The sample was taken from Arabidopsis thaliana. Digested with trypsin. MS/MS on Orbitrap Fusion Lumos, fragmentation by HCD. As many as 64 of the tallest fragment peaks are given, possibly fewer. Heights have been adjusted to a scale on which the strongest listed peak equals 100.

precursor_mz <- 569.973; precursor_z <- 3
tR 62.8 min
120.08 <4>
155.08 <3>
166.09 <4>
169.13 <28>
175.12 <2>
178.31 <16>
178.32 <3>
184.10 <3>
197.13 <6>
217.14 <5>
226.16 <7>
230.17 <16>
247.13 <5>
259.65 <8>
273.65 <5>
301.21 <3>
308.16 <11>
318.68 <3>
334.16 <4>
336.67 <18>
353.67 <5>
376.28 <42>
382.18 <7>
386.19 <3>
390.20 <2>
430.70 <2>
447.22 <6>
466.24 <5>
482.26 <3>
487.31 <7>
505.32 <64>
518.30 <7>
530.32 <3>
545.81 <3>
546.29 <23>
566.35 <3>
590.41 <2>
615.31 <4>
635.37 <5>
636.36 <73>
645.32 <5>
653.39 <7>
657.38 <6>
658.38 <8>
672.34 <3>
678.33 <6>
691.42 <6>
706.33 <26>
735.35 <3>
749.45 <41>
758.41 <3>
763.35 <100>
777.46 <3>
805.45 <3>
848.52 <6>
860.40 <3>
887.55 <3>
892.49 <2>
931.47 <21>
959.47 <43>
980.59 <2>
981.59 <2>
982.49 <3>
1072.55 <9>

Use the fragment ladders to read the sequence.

In neutral form, the 3+ precursor at m/z 569.973 has a mass of 1706.897 Da.

y ions, from the C-terminus, starting at water plus a proton (19.018):
y1 376.28: +357.26 = K(+229.16)
y2 505.32: +129.04 = E
y3 636.36: +131.04 = M
y4 749.45: +113.09 = L/I
y5 848.52: +99.07 = V
From the final y ion to the whole peptide (MH+): 859.38 = a gap of unknown composition

b ions read from the N-terminal end; the starting point is a proton (1.007):
b1 390.20: +389.19 = C(+57.02) with the terminal +229.16
b2 447.22: +57.02 = G
b3 546.29: +99.07 = V
b4 706.33: +160.04 = C(+57.02)
b5 763.35: +57.02 = G
b6 860.40: +97.05 = P
b7 959.47: +99.07 = V
b8 1072.55: +113.08 = L/I
MH+ minus water minus the last b ion: 617.34 = a gap of unknown composition

This spectrum was matched to [+229.1629]-C[+57.0215]GVC[+57.0215]GPVLMEK[+229.1629], which has a computed mass of 1706.892 Da. The steps do not tell L from I, so the letters chosen there are not shown by the ladders.

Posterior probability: 99%
Annotation: 763.35 = b5; 636.36 = y3; 505.32 = y2; 959.47 = b7; 376.28 = y1; 749.45 = y4; 169.13 = int PV-CO; 706.33 = b4; 546.29 = b3; 931.47 = a7; 230.17 = cleaved tag; 1072.55 = b8; 518.30 = a3; 487.31 = y2-H2O; 447.22 = b2; 848.52 = y5; 678.33 = a4; 197.13 = int PV; 155.08 = int GP; 735.35 = a5; 318.68 = y3 2+; 860.40 = b6; 390.20 = b1